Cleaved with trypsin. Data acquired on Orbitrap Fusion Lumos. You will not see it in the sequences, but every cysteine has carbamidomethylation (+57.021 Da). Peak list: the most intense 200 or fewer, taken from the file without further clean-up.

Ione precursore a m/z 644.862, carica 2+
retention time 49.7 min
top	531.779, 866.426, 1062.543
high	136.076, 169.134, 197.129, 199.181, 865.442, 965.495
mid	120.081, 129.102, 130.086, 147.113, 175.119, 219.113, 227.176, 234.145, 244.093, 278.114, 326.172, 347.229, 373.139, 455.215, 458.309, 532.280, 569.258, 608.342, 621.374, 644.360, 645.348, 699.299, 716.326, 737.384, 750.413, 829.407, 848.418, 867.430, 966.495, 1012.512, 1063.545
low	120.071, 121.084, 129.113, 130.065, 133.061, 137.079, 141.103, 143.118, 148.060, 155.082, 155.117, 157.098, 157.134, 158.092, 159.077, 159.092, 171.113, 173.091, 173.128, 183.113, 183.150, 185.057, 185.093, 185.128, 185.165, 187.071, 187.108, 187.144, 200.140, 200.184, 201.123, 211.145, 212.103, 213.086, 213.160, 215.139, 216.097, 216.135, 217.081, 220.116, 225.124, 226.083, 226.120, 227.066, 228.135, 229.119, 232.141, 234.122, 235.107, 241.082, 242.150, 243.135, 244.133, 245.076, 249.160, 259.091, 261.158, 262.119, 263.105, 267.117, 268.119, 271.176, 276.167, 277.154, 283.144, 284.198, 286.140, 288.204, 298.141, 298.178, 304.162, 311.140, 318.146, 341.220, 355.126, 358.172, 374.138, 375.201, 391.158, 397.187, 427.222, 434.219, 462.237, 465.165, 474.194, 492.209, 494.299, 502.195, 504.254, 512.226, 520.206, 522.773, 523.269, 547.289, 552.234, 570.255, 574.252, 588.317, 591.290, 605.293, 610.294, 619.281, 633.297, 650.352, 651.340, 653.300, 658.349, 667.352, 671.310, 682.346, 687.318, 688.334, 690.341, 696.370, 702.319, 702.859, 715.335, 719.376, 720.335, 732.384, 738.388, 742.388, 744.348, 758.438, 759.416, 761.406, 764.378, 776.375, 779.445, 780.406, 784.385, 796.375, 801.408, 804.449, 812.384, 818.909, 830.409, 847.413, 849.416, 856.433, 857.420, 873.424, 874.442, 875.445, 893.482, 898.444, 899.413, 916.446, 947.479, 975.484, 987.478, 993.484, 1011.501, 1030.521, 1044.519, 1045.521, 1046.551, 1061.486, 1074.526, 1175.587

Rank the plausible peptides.
LLPVEENFLSK (99%)

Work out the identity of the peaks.
866.426 y7 | 531.779 y9^2 | 1062.543 y9 | 169.134 int. PV-28 | 199.181 a2 | 965.495 y8 | 197.129 int. PV | 120.081 F immonium | 234.145 y2 | 737.384 y6 | 129.102 y1-18 | 227.176 b2 | 716.326 int. PVEENF | 848.418 y7-18 | 147.113 y1 | 532.280 y9^2 iso1 | 326.172 int. PVE | 867.430 y7 iso1 | 608.342 y5 | 347.229 y3 | 1063.545 y9 iso1 | 455.215 int. PVEE | 569.258 int. PVEEN | 130.086 y1-17 | 373.139 int. EEN | 244.093 int. EN | 966.495 y8 iso1 | 520.206 int. EENF | 494.299 y4 | 201.123 int. LS | 216.135 y2-18 | 183.150 int. LP-28 | 522.773 y9-18^2 | 719.376 y6-18 | 229.119 int. VE | 173.128 int. LS-28 | 200.184 a2 iso1 | 211.145 int. LP | 262.119 int. NF | 355.126 int. EEN-18 | 849.416 y7-18 iso1 | 947.479 y8-18 | 261.158 int. FL | 375.201 int. NFL | 738.388 y6 iso1 | 121.084 F immonium iso1 | 183.113 int. LS-18 | 588.317 y10^2 | 226.083 int. EN-18 | 259.091 int. EE | 241.082 int. EE-18 | 216.097 int. EN-28 | 462.237 int. NFLS
Likely interfering peptide: GGYFDEYGIIR/2 at m/z 645.31, with 175.119 y1 | 278.114 b3 | 288.204 y2 | 458.309 y4 | 621.374 y5 | 750.413 y6 | 865.442 y7 | 1012.512 y8